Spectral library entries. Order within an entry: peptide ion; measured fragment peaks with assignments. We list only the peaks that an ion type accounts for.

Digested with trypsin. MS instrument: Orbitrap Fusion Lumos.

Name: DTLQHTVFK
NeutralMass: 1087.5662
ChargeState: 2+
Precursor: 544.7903
Mz: [110.071, 120.081, 129.102, 130.086, 147.113, 189.087, 199.072, 217.082, 294.182, 312.157, 393.250, 494.298, 595.290, 631.357, 678.326, 696.333, 759.412, 777.391, 795.400, 872.496, 973.550]
ab: [1000, 667, 462, 188, 416, 340, 114, 347, 401, 221, 128, 297, 184, 567, 202, 230, 432, 237, 147, 530, 184]
ann: ["immonium H", "immonium F", "y1-H2O", "y1-NH3", "y1", "a2", "b2-H2O", "b2", "y2", "b3-H2O", "y3", "y4", "b5", "y5", "b6-H2O", "b6", "y6", "b7-H2O", "b7", "y7", "y8"]
Assignment confidence: 99%

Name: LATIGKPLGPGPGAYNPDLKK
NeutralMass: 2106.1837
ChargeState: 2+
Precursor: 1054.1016
Mz: [185.127, 268.165, 275.207, 286.175, 299.208, 325.185, 326.173, 343.198, 371.265, 381.249, 388.290, 454.265, 503.225, 543.252, 600.371, 714.423, 877.479, 1102.589, 1159.623, 1256.663, 1296.670, 1313.686, 1506.822, 1523.837]
ab: [346, 887, 264, 1000, 108, 97, 159, 156, 87, 159, 185, 120, 107, 189, 522, 82, 196, 300, 81, 456, 93, 528, 175, 404]
ann: ["b2", "b3-H2O", "y2", "b3", "internal IGK", "internal LGPG", "internal PDL", "internal ATIG", "y3-NH3", "b4-H2O", "y3", "internal PDLK", "internal PGAYN", "internal PGPGAY", "y5", "y6", "y7", "y10", "y11", "y12", "y13-NH3", "y13", "y15-NH3", "y15"]
Assignment confidence: 99%